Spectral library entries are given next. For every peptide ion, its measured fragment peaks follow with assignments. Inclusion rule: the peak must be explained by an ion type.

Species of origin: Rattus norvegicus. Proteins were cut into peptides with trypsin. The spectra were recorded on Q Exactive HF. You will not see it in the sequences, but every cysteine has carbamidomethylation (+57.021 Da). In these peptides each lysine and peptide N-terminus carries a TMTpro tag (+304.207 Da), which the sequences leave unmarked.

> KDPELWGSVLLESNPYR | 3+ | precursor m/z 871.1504
175.119 82 <y1>
305.215 38 <intact tag>
418.209 82 <y3-NH3>
435.235 77 <y3>
532.251 34 <y4-NH3>
636.310 173 <y5>
737.517 48 <b1>
765.351 105 <y6>
852.543 869 <b2>
878.436 162 <y7>
991.521 198 <y8>
1050.644 80 <a4>
1078.639 331 <b4>
1090.590 95 <y9>
1163.728 82 <a5>
1177.621 123 <y10>
1191.723 270 <b5>
1234.643 444 <y11>
1349.809 83 <a6>
1377.803 118 <b6>
1420.723 335 <y12>
1434.824 102 <b7>
1493.860 42 <a8>
1503.846 99 <b8-H2O>
1521.856 162 <b8>
1533.807 167 <y13>
1592.927 40 <a9>
1602.915 86 <b9-H2O>
1620.925 126 <b9>
1734.009 139 <b10>
1741.887 58 <y15-H2O>
1759.902 999 <y15>
1874.927 81 <y16>
2611.438 673 <prec>
Chance of being right: 0.99

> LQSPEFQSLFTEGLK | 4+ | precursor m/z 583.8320
120.081 863 <F immonium>
199.108 54 <int. PE-CO>
203.103 47 <int. TE-CO>
213.087 45 <int. TE-H2O>
227.103 150 <int. PE>
231.097 54 <int. TE>
231.113 66 <int. FT-H2O>
249.124 63 <int. FT>
276.134 74 <int. FQ>
288.119 48 <int. TEG>
305.215 150 <intact tag>
374.172 61 <int. PEF>
390.304 64 <a1>
418.299 357 <b1>
451.320 999 <y1>
502.230 60 <int. PEFQ>
546.359 468 <b2>
564.404 175 <y2>
589.262 46 <int. PEFQS>
605.395 83 <a3>
615.379 164 <b3-H2O>
621.426 367 <y3>
633.390 560 <b3>
732.458 47 <y4-H2O>
750.469 110 <y4>
831.490 48 <a5>
841.474 57 <b5-H2O>
851.516 88 <y5>
859.485 519 <b5>
988.540 45 <b6-H2O>
998.584 45 <y6>
1006.554 177 <b6>
1203.632 192 <b8-H2O>
1221.642 90 <b8>
Chance of being right: 0.99

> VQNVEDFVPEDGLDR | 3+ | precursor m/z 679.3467
120.081 377 <F immonium>
158.092 11 <y1-NH3>
175.119 144 <y1>
199.108 36 <int. PE-CO>
227.066 20 <int. ED-H2O>
227.103 30 <int. PE>
229.118 14 <int. VE>
235.108 31 <int. DF-CO>
245.077 28 <int. ED>
263.104 13 <int. DF>
273.119 18 <y2-NH3>
305.215 36 <intact tag>
342.130 27 <int. PED>
344.145 22 <int. VED>
376.288 26 <a1>
392.146 11 <int. EDF>
399.151 18 <int. PEDG>
404.283 186 <b1>
460.252 213 <y4>
512.235 11 <int. PEDGL>
532.342 245 <b2>
558.252 11 <y5-NH3>
575.279 109 <y5>
618.390 26 <a3>
627.263 24 <int. PEDGLD>
629.358 13 <b3-NH3>
646.385 566 <b3>
686.311 13 <y6-H2O>
704.321 95 <y6>
717.458 77 <a4>
745.453 188 <b4>
783.363 21 <y7-H2O>
784.347 41 <y7-NH3>
801.374 999 <y7>
874.495 61 <b5>
900.442 89 <y8>
972.497 43 <b6-NH3>
989.523 423 <b6>
1047.511 72 <y9>
1108.597 28 <a7>
1136.592 96 <b7>
1162.538 81 <y10>
1235.661 14 <b8>
1273.569 16 <y11-H2O>
1291.581 69 <y11>
Chance of being right: 0.99